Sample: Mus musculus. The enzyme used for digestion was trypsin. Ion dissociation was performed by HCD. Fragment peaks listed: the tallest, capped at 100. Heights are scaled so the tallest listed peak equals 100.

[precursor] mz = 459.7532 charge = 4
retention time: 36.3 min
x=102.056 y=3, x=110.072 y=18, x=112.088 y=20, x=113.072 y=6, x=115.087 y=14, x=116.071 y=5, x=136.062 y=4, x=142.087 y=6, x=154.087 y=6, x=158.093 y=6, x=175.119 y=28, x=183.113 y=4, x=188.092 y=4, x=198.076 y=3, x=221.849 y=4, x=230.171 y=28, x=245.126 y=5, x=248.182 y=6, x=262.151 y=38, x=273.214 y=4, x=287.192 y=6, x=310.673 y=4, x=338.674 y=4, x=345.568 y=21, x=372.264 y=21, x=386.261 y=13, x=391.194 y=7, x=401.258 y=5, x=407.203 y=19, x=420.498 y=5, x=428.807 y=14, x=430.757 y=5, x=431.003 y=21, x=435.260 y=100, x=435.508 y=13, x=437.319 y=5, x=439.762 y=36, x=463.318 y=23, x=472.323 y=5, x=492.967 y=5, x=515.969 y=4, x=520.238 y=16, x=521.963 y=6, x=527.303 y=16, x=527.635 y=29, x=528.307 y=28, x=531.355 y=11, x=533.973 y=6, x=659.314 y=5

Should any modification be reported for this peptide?
Yes, report a TMT 6/10/11-plex tag on the N-terminus, a TMT 6/10/11-plex tag on K3 and phosphorylation on S5.

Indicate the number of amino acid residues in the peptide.
Peptide length = 11 residues.

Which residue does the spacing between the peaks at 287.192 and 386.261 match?
Here the gap is 99.069, a match for valine (V) with its residue mass of 99.068.

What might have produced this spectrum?
[TMT6plex]-GVK[TMT6plex]LS[Phospho]HREESR
Estimated confidence: confident

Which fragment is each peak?
E immonium 102.056
H immonium 110.072
R-NH3 immonium 112.088
y1-NH3 158.093
y1 175.119
tag ion 230.171
y2-NH3 245.126
y2 262.151
b1 287.192
y5 2+ 338.674
b3 2+ 372.264
b2 386.261
y3 391.194
y6 2+ 407.203
b4 2+ 428.807
prec-H3PO4 4+ 435.260
prec-H3PO4 4+ 13C 435.508
b5-H3PO4 2+ 463.318
y4 520.238
y5-NH3 659.314

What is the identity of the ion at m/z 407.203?
The annotation at m/z 407.203 is y6 2+, which stands for the last 6 residues (HREESR), charge 2+.

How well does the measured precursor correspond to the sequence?
Calculation gives m/z 459.7528, hence an error of +0.9 ppm.

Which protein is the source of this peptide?
Ras-related protein Rab-18 (Rab18, P35293), residues 184 to 194.

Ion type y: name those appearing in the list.
y1, y2, y3, y4, y5 and y6.